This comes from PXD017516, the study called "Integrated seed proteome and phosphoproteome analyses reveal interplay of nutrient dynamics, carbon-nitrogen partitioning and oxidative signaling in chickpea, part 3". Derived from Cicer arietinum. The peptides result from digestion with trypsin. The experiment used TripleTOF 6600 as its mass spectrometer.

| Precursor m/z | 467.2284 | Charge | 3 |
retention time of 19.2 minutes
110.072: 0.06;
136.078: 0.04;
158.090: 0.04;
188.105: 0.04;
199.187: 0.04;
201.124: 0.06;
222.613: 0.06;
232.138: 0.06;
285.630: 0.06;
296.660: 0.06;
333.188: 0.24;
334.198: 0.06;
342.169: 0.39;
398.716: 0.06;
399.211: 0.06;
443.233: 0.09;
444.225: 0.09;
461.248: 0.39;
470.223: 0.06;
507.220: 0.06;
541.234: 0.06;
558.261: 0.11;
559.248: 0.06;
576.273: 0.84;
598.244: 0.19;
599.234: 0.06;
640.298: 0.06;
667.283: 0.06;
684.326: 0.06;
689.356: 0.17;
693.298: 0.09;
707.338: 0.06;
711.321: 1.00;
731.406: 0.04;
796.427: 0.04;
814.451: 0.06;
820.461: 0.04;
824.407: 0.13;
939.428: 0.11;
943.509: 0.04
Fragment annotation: y2 (232.138); y3 (333.188); y4 (461.248); y5 (576.273); y6 (689.356); b6 (598.244); b7 (711.321); b8 (824.407); b9 (939.428); b9^2 (470.223); y1-NH3 (158.090); y4-H2O (443.233); y4-NH3 (444.225); y4-NH3^2 (222.613); y5-H2O (558.261); y5-NH3 (559.248); immonium H (110.072)
Proposed peptides:
#1 AGAHTC[+57.0215]LLDQTGR, firm, 99%
Mods: carbamidomethylation on C6
Elemental formula: C56H94N20O20S
Calculated mass: 1398.6674 Da
Mass error: -2.9 ppm
Matched intensity: 69%
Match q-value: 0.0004
From protein: Haloacid dehalogenase-like hydrolase domain-containing protein At2g33255 (LOC101492748, A0A1S2XVN5)
Organism: Cicer arietinum
Neutral mass: 1398.663 Da
Stretches of unproven order: A1-C6, G12-R13